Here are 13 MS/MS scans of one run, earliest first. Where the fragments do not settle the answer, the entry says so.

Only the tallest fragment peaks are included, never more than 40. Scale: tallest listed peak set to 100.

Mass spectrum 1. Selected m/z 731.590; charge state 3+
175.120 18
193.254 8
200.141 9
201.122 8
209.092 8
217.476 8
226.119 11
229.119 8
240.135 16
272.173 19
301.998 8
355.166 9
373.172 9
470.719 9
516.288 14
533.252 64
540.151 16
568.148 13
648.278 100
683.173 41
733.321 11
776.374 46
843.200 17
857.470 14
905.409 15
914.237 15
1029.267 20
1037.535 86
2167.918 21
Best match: C[Pyro-carbamidomethyl]DGDHDC[Carbamidomethyl]ADGSDEKDC[Carbamidomethyl]TPR (favoured, 70%); something unlisted (outside chance, 30%)
Peaks accounted for: 175.120 = y1 +R | 272.173 = y2 +P | 533.252 = y4 +C[Carbamidomethyl]T | 648.278 = y5 +D | 776.374 = y6 +K | 905.409 = y7 +E | 568.148 = b5 | 683.173 = b6 +D | 843.200 = b7 +C[Carbamidomethyl] | 914.237 = b8 +A | 1029.267 = b9 +D | 540.151 = a5 | 373.172 = int. DEK

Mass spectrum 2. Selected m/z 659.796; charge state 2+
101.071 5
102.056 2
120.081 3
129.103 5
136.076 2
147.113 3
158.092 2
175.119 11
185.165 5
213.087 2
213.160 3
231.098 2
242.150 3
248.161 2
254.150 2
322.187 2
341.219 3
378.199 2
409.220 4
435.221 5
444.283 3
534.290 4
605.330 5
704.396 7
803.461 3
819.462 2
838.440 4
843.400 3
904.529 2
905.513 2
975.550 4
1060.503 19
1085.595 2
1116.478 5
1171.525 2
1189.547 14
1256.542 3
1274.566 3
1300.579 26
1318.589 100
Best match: EEAESTLQSFR + a sodium ion in place of a proton (+21.982 Da) (site open) (probable, 90%)
Peaks accounted for: 175.119 = y1 +R | 322.187 = y2 +F | 409.220 = y3 +S | 838.440 = y7 | 1060.503 = y9 +AE[Cation:Na] | 1189.547 = y10 +E | 158.092 = y1-17 | 1171.525 = y10-18 | 102.056 = a1 | 231.098 = a2 | 1318.589 = prec | 101.071 = imm. Q | 120.081 = imm. F

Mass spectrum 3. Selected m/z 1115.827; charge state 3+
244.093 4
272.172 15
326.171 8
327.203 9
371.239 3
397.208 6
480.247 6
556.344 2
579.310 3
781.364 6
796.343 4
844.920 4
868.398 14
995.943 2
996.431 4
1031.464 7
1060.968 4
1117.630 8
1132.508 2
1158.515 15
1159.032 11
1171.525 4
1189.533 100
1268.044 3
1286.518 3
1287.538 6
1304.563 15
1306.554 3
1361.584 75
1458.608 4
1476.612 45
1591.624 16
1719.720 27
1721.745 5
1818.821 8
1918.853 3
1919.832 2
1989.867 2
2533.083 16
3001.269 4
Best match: VQVQDNEGC[Carbamidomethyl]PVEATVKDNGN[Deamidated]GTYSC[Carbamidomethyl]SYVPR via the M+1 peak (probable, 90%)
Mods: carbamidomethylation on C9, deamidation on N20 and carbamidomethylation on C25
Calculated mass: 3343.4721 Da
Matched intensity: 61%
Residues the ladder does not order: V1-V3, Q4-E12, T14-N18, C25-Y27, P29-R30
Peaks accounted for: 272.172 = y2 +PR | 371.239 = y3 +V | 781.364 = y6 +C[Carbamidomethyl]SY | 868.398 = y7 +S | 1031.464 = y8 +Y | 1132.508 = y9 +T | 1189.533 = y10 +G | 1304.563 = y11 +N[Deamidated] | 1361.584 = y12 +G | 1918.853 = y17 | 1989.867 = y18 +A | 327.203 = b3 +VQV | 1171.525 = y10-18 | 1287.538 = y11-17 | 1458.608 = y13-17 | 3001.269 = y27-17 | 796.343 = b7-17 | 244.093 = int. QD | 326.171 = int. PVE | 397.208 = int. PVEA

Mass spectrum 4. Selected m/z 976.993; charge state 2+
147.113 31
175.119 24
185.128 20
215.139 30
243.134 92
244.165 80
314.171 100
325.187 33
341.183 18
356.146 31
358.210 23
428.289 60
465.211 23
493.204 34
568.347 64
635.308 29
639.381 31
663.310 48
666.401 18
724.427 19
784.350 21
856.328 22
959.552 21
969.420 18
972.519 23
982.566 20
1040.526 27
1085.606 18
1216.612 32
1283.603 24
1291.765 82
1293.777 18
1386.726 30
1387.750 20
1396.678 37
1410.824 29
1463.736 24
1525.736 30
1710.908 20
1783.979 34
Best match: LEALELNEC[Carbamidomethyl]VDHTPALK via the M+1 peak (secure, 99%)
Mods: carbamidomethylation on C9
Calculated mass: 1950.9721 Da
Matched intensity: 33%
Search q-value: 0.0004
Residues the ladder does not order: L1-E2, N7-E8, C9-D11, H12-T13, P14-L16
Peaks accounted for: 147.113 = y1 +K | 428.289 = y4 +PAL | 666.401 = y6 +HT | 1040.526 = y9 +C[Carbamidomethyl]VD | 1283.603 = y11 +NE | 1396.678 = y12 +L | 1525.736 = y13 +E | 243.134 = b2 +LE | 314.171 = b3 +A | 215.139 = a2

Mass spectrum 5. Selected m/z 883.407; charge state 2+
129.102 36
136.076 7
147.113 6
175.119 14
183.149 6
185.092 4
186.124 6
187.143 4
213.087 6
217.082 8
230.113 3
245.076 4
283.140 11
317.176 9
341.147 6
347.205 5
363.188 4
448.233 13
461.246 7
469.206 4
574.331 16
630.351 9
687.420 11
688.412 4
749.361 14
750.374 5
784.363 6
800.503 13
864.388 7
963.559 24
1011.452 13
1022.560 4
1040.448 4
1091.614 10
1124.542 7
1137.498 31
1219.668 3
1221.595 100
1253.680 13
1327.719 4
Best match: DEN[Deamidated]GKPIFDSVDLC[Carbamidomethyl]R (probable, 90%)
Mods: deamidation on N3 and carbamidomethylation on C14
Calculated mass: 1764.7989 Da
Matched intensity: 39%
Residues the ladder does not order: D1-E2, N3-K5, S10-D12, L13-C14
Peaks accounted for: 175.119 = y1 +R | 448.233 = y3 +LC[Carbamidomethyl] | 749.361 = y6 +SVD | 864.388 = y7 +D | 1011.452 = y8 +F | 1124.542 = y9 +I | 1221.595 = y10 +P | 245.076 = b2 +DE | 217.082 = a2

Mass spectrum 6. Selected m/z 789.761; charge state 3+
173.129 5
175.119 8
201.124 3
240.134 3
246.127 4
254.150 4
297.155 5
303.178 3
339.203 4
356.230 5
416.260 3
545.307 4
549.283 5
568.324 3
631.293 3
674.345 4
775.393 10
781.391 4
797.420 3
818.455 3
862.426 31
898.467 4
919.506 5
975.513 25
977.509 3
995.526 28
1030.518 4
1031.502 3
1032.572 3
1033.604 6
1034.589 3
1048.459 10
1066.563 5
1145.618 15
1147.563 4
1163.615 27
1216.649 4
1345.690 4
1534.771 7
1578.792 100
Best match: QKVPAQQLQEAGILSTEELQR via the M+1 peak (probable, 95%)
Mods: none
Calculated mass: 2365.2601 Da
Matched intensity: 35%
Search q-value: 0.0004
Residues the ladder does not order: Q1-V3, P4-Q9, G12-I13
Peaks accounted for: 175.119 = y1 +R | 303.178 = y2 +Q | 416.260 = y3 +L | 545.307 = y4 +E | 674.345 = y5 +E | 775.393 = y6 +T | 862.426 = y7 +S | 975.513 = y8 +L | 1145.618 = y10 +GI | 1216.649 = y11 +A | 1345.690 = y12 +E | 356.230 = b3 +QKV | 240.134 = b2-17 | 339.203 = b3-17 | 254.150 = b5-17^2 | 297.155 = int. PAQ

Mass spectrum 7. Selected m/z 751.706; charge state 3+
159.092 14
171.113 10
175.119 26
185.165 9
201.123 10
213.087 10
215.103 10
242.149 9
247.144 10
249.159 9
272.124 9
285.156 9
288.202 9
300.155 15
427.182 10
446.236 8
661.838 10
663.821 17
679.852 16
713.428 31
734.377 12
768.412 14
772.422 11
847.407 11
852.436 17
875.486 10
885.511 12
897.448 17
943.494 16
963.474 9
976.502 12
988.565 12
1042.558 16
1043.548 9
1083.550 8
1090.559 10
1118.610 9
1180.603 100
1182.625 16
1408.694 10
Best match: VDSAEWGVDLPSVEAQLGSHR via the M+1 peak (probable, 90%)
Mods: none
Calculated mass: 2251.0869 Da
Matched intensity: 40%
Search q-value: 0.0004
Residues the ladder does not order: V1-D2, S3-V8, D9-L10, S12-V13, A15-Q16, L17-H20
Peaks accounted for: 175.119 = y1 +R | 285.156 = y5^2 | 768.412 = y7 +AQ | 897.448 = y8 +E | 1083.550 = y10 +SV | 1180.603 = y11 +P | 1408.694 = y13 +DL | 215.103 = b2 +VD | 272.124 = int. GVD | 300.155 = int. VEA | 159.092 = imm. W

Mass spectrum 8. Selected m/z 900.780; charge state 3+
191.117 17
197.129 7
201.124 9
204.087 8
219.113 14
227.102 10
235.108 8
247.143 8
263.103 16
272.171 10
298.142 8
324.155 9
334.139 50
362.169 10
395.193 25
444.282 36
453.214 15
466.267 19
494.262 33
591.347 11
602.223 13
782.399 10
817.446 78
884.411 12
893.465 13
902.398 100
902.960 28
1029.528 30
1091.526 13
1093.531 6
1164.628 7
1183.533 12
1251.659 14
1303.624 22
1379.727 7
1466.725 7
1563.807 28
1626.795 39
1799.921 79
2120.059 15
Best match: AFDFVPPEAVPEQKDPDPEFPTVK via the M+1 peak (probable, 90%)
Mods: none
Calculated mass: 2698.3166 Da
Matched intensity: 44%
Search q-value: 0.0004
Residues the ladder does not order: A1-F2, F4-V5, P6-V10, P11-D15, P16-D17, P18-E19, P21-K24
Peaks accounted for: 444.282 = y4 | 591.347 = y5 +F | 817.446 = y7 +PE | 1029.528 = y9 +PD | 1626.795 = y14 | 2120.059 = y19 | 219.113 = b2 +AF | 334.139 = b3 +D | 191.117 = a2 | 298.142 = int. PEA | 324.155 = int. PPE | 362.169 = int. DFV | 395.193 = int. PPEA | 494.262 = int. PPEAV

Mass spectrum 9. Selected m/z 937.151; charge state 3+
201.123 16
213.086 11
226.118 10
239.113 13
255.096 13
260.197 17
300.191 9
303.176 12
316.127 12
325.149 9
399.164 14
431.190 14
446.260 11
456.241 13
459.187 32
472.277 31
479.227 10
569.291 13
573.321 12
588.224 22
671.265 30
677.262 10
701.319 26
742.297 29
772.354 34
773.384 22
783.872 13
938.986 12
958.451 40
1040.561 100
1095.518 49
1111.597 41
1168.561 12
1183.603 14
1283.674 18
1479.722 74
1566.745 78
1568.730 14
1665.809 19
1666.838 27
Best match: TATSLAEGLSLVVSPSSIHSVAPENEGR via the M+1 peak (probable, 90%)
Mods: none
Calculated mass: 2807.4301 Da
Matched intensity: 37%
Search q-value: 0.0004
Residues the ladder does not order: T1-V12, P15-I18, S20-V21, P23-R28
Peaks accounted for: 701.319 = y6 | 772.354 = y7 +A | 958.451 = y9 +SV | 1095.518 = y10 +H | 1479.722 = y14 | 1566.745 = y15 +S | 783.872 = y15^2 | 1665.809 = y16 +V | 456.241 = b5-18 | 300.191 = int. SLV

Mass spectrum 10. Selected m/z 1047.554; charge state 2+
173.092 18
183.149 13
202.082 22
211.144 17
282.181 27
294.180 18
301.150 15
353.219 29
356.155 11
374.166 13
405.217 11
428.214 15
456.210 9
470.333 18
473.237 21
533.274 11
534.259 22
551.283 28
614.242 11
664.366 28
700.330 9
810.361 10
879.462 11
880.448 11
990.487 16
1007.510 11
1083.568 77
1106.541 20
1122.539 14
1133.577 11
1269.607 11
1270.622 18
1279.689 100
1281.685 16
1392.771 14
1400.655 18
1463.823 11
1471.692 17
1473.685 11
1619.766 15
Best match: SEMPLAALPVPSEEGNPLLK via the M+2 peak (probable, 90%)
Mods: none
Calculated mass: 2091.0922 Da
Matched intensity: 39%
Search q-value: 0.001
Residues the ladder does not order: S1-A7, P9-V10, P11-N16, P17-K20
Peaks accounted for: 470.333 = y4 | 1083.568 = y10 | 1279.689 = y12 +PV | 1392.771 = y13 +L | 700.330 = b7 | 282.181 = int. PLA | 294.180 = int. PVP | 353.219 = int. PLAA | 614.242 = int. PSEEGN

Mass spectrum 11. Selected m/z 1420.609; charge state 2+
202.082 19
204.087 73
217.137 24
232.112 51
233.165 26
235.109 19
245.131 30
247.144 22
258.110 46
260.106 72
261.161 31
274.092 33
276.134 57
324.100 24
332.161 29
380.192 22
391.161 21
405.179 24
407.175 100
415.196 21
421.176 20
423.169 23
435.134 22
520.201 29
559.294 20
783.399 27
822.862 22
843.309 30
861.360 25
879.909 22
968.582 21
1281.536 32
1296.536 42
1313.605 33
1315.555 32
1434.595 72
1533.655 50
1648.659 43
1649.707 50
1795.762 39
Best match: LMSNLDC[Carbamidomethyl]NKDNEVDFQEYC[Carbamidomethyl]VFLS (favoured, 80%); something unlisted (outside chance, 20%)
Peaks accounted for: 1649.707 = y13 | 245.131 = b2 +LM | 332.161 = b3 +S | 559.294 = b5 +NL | 1434.595 = b12 | 1533.655 = b13 +V | 1795.762 = b15 +DF | 217.137 = a2 | 391.161 = int. DFQ | 405.179 = int. FQE | 407.175 = int. C[Carbamidomethyl]VF | 423.169 = int. YC[Carbamidomethyl]V | 520.201 = int. DFQE

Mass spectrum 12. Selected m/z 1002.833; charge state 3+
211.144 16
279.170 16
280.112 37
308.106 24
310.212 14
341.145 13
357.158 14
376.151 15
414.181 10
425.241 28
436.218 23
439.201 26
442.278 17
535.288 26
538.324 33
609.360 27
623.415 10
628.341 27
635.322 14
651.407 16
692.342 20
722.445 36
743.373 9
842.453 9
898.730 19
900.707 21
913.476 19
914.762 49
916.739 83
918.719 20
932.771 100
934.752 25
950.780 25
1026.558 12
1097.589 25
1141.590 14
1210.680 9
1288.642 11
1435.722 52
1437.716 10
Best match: LPIIDVAPLDVGAPDQ[Deamidated]EFGFDIGSVC[Carbamidomethyl]FL via the M+1 peak (outside chance, 35%); LPIIDVAPLDVGAPDQEFGFDIGSVC[Carbamidomethyl]FL via the M+2 peak (outside chance, 20%); something unlisted (uncertain, 45%)
Peaks accounted for, assuming the first: 279.170 = y2 +FL | 439.201 = y3 +C[Carbamidomethyl] | 211.144 = b2 +LP | 651.407 = b6 | 722.445 = b7 +A | 623.415 = a6

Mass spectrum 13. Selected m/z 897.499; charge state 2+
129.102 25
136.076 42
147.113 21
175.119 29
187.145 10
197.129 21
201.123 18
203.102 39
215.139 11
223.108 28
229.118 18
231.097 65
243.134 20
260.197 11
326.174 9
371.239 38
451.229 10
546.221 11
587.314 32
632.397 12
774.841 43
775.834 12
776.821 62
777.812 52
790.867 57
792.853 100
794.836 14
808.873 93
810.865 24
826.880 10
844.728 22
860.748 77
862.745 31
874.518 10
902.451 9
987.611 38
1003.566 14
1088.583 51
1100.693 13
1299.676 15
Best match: TELDSFLIEITASILK via the M+1 peak (probable, 90%)
Mods: none
Calculated mass: 1791.9870 Da
Matched intensity: 20%
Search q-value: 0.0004
Residues the ladder does not order: T1-E2, L3-F6, E9-I10, T11-I14
Peaks accounted for: 147.113 = y1 +K | 260.197 = y2 +L | 632.397 = y6 | 874.518 = y8 +EI | 987.611 = y9 +I | 1100.693 = y10 +L | 231.097 = b2 +TE | 129.102 = y1-18 | 326.174 = b3-18 | 203.102 = a2

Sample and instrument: Species of origin: Ovis aries. Sample conditions: material: primary lymphatic muscle cells (cultured); medium: DMEM high glucose with 10% fetal bovine serum; pooling: cells pooled from three sheep by leg of origin. Digestion was done with trypsin. The instrument used was Q Exactive.